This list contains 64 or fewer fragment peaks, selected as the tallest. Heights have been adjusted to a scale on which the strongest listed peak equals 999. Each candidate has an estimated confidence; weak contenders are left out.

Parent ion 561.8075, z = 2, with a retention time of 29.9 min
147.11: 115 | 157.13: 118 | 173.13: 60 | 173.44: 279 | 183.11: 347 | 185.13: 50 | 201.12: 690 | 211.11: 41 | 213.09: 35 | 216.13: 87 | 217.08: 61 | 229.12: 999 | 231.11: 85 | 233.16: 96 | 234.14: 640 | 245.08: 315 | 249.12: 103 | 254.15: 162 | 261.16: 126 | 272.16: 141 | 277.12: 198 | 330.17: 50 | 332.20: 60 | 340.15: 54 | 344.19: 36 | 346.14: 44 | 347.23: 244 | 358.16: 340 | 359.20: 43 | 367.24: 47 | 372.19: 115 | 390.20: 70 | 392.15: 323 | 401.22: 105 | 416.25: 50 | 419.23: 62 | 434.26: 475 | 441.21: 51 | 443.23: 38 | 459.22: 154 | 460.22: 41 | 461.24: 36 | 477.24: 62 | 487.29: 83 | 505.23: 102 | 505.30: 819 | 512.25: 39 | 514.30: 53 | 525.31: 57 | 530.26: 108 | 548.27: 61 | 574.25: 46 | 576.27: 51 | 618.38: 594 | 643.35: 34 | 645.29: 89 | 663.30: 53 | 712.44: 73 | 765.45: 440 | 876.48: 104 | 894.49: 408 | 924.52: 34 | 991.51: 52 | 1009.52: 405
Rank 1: LDEFIASISK (very high, 99%)
PTMs: none | Error: +3.2 ppm | Share of listed intensity explained: 81% | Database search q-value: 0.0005 | From protein: Threonine--tRNA ligase (thrS, Q189B8) | Position in protein: 619-628 | Taxon: Clostridioides difficile | Residues the ladder does not order: none
Peak labels:
mz,ion
147.11,y1 +K
234.14,y2 +S
347.23,y3 +I
434.26,y4 +S
505.30,y5 +A
618.38,y6 +I
765.45,y7 +F
894.49,y8 +E
1009.52,y9 +D
229.12,b2 +LD
358.16,b3 +E
505.23,b4 +F
216.13,y2-H2O
416.25,y4-H2O
487.29,y5-H2O
876.48,y8-H2O
991.51,y9-H2O
211.11,b2-H2O
340.15,b3-H2O
201.12,a2
330.17,a3
477.24,a4
157.13,int. IA-CO
185.13,int. IA
217.08,int. DE-CO
233.16,int. FI-CO
245.08,int. DE
249.12,int. EF-CO
254.15,int. IAS-H2O
261.16,int. FI
272.16,int. IAS
277.12,int. EF
332.20,int. FIA
372.19,int. EFI-H2O
390.20,int. EFI
392.15,int. DEF
419.23,int. FIAS
461.24,int. EFIA

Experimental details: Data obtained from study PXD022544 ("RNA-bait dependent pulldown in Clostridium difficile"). The specimen is from Clostridioides difficile 630. Bait RNAs coupled to adaptor-biotin streptavidin Dynabeads M-270; lysate applied, washed, eluted with LDS sample buffer; LC-MS/MS on Orbitrap Fusion. Digestion of the proteins employed trypsin. Which instrument and fragmentation? Orbitrap Fusion and HCD.